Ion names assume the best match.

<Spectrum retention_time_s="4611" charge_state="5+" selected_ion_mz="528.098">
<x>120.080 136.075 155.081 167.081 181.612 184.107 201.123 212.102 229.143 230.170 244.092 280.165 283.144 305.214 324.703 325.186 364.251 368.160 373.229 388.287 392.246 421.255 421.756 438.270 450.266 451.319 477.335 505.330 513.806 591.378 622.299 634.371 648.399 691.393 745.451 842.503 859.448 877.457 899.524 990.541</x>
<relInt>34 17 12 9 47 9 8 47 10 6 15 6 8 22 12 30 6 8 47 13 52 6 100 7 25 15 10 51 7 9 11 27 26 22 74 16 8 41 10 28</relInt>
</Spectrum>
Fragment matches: 451.319 = y1+ +K[TMTpro] | 591.378 = y3+ +T[Dehydrated]G | 648.399 = y4+ +G | 324.703 = y4++ | 745.451 = y5+ +P | 373.229 = y5++ | 842.503 = y6+ +P | 421.756 = y6++ | 899.524 = y7+ +G | 450.266 = y7++ | 392.246 = b1+ +[TMTpro]-S | 505.330 = b2+ +L | 634.371 = b3+ +E | 691.393 = b4+ +G | 877.457 = b6+ +AD | 990.541 = b7+ +L | 859.448 = b6-H2O+ | 364.251 = a1+ | 477.335 = a2+ | 155.081 = internal GP | 184.107 = internal PN-CO | 212.102 = internal PN | 244.092 = internal GAD | 325.186 = internal LPN | 368.160 = internal FYG | 438.270 = internal LPNL | 120.080 = imm. F | 136.075 = imm. Y | 305.214 = tag ion
Top candidate: [TMTpro]-SLEGADLPNLLFYGPPGT[Dehydrated]GK[TMTpro]
Estimated confidence: very likely
Not ruled out: nothing close
Elemental formula: C110[13C]14H192N24[15N]4O34 | Calculated monoisotopic mass: 2635.4507 Da | Backbone bonds with an ion: 12 of 19 | Organism: Homo sapiens | Observed mass: 2635.454 Da

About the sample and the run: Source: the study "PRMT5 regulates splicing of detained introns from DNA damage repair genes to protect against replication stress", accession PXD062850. Organism of origin: Homo sapiens. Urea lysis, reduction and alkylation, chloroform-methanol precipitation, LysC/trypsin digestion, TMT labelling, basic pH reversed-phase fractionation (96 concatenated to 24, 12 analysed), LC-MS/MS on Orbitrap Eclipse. The sample: material: Merkel cell carcinoma cells. The digest was prepared with trypsin. The instrument was Orbitrap Eclipse, and the fragmentation method was HCD.